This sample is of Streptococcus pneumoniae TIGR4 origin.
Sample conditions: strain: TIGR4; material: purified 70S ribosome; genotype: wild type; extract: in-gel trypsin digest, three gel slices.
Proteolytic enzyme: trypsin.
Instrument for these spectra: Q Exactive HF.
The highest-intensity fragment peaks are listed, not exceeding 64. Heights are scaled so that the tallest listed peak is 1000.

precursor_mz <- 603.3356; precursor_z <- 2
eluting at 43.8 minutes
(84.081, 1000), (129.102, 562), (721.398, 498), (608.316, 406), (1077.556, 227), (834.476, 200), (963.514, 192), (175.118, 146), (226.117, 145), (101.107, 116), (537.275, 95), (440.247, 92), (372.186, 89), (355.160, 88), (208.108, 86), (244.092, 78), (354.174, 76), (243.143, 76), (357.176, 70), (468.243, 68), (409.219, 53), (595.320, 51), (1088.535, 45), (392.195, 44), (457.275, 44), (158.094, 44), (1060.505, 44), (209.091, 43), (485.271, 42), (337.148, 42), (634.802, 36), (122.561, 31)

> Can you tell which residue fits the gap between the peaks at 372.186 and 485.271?
The gap is 113.085, which matches leucine or isoleucine (L/I), residue mass 113.084.

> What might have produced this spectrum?
1. KNEIIAQYAR [0.99]

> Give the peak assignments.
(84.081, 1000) immonium K-NH3, (129.102, 562) unassigned, (721.398, 498) y6, (608.316, 406) y5, (1077.556, 227) y9, (834.476, 200) y7, (963.514, 192) y8, (175.118, 146) y1, (226.117, 145) b2-NH3, (101.107, 116) a1, (537.275, 95) y4, (440.247, 92) unassigned, (372.186, 89) b3, (355.160, 88) b3-NH3, (208.108, 86) unassigned, (244.092, 78) NE internal, (354.174, 76) b3-H2O, (243.143, 76) b2, (357.176, 70) NEI internal, (468.243, 68) b4-NH3, (409.219, 53) y3, (595.320, 51) unassigned, (1088.535, 45) unassigned, (392.195, 44) y3-NH3, (457.275, 44) a4, (158.094, 44) y1-NH3, (1060.505, 44) unassigned, (209.091, 43) unassigned, (485.271, 42) b4, (337.148, 42) unassigned, (634.802, 36) unassigned, (122.561, 31) unassigned

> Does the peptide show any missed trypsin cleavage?
1 in total, after K1.

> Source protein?
Small ribosomal subunit protein uS15 (rpsO, Q97PI9), residues 8 to 17.

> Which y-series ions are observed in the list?
y1, y3, y4, y5, y6, y7, y8 and y9.

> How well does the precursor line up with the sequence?
Calculated m/z 603.3355 implies an error of +0.2 ppm.